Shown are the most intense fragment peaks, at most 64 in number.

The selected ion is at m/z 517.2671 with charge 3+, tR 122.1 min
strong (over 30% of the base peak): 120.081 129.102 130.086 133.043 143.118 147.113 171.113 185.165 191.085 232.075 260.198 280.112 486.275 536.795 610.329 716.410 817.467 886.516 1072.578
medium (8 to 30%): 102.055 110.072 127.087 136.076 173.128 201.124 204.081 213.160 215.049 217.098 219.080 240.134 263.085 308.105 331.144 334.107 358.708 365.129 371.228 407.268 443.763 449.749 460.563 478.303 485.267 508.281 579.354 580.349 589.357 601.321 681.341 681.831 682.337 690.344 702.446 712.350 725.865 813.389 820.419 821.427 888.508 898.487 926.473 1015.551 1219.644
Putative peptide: VAC(+57.02)FGEGIHTAFLK
Conf.: very strong, 99%
Chemical formula: C71H108N18O19S
Calculated monoisotopic mass: 1548.7759 Da
Matched intensity: 68%
Taxon: Homo sapiens
Precursor neutral mass: 1548.779 Da
Residues the ladder does not order: G7-I8
Assigned peaks:
* 147.11 = y1 +K
* 260.20 = y2 +L
* 407.27 = y3 +F
* 478.30 = y4 +A
* 579.35 = y5 +T
* 716.41 = y6 +H
* 358.71 = y6++
* 886.52 = y8 +GI
* 443.76 = y8++
* 1015.55 = y9 +E
* 508.28 = y9++
* 1072.58 = y10 +G
* 536.80 = y10++
* 1219.64 = y11 +F
* 610.33 = y11++
* 690.34 = y12++ +C(+57.02)
* 460.56 = y12+++
* 725.87 = y13++ +A
* 171.11 = b2 +VA
* 331.14 = b3 +C(+57.02)
* 129.10 = y1-H2O
* 130.09 = y1-NH3
* 601.32 = y11-H2O++
* 681.34 = y12-H2O++
* 681.83 = y12-NH3++
* 143.12 = a2
* 204.08 = int. AC(+57.02)-CO
* 232.08 = int. AC(+57.02)
* 280.11 = int. C(+57.02)F-CO
* 308.11 = int. C(+57.02)F
* 365.13 = int. C(+57.02)FG
* 102.06 = imm E
* 110.07 = imm H
* 120.08 = imm F
* 133.04 = imm C(cam)
* 682.34 = y12-NH3++ iso1

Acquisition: The sample originates from Homo sapiens. Sample details: method: Q Exactive, LC-MS/MS. Fragmentation type: HCD.